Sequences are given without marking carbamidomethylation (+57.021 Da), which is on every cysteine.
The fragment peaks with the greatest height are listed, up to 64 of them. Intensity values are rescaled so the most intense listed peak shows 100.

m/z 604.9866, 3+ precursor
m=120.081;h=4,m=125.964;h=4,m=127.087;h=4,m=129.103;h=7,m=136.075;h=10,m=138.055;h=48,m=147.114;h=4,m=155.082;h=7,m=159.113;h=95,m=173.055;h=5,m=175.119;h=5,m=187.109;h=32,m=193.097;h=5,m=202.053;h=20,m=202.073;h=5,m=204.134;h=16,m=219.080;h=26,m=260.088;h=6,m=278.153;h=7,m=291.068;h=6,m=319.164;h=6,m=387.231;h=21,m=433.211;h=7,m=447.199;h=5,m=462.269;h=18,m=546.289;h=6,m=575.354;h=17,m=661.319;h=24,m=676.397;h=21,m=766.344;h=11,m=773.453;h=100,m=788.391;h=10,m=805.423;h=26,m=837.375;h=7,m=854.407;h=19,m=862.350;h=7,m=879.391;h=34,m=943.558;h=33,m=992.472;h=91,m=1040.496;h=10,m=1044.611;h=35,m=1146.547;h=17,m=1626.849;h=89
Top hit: SVTTENHTGLPTITSVR [99%]
Elemental formula: C76H129N23O28; Theoretical neutral mass: 1811.9377 Da; Explained intensity: 54%; Taxon: Trichoplusia ni; Measured neutral mass: 1811.938 Da
Annotation: 159.113 is a2, 175.119 is y1, 187.109 is b2, 387.231 is y7++, 462.269 is y4, 575.354 is y5, 676.397 is y6, 773.453 is y7, 805.423 is y15-NH3++, 943.558 is y9, 1040.496 is b10, 1044.611 is y10, 1626.849 is y15

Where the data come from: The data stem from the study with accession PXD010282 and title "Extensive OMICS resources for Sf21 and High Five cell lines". The study's record names Spodoptera frugiperda and Trichoplusia ni. The sample: strain: High Five; material: cells; extract: tryptic peptides, high pH reversed-phase prefractionated; method: MaxQuant Andromeda peak list, HCD FTMS. The protease here was trypsin. These are deconvoluted peaks, so an ion of higher charge, the precursor included, can appear at its 1+ m/z.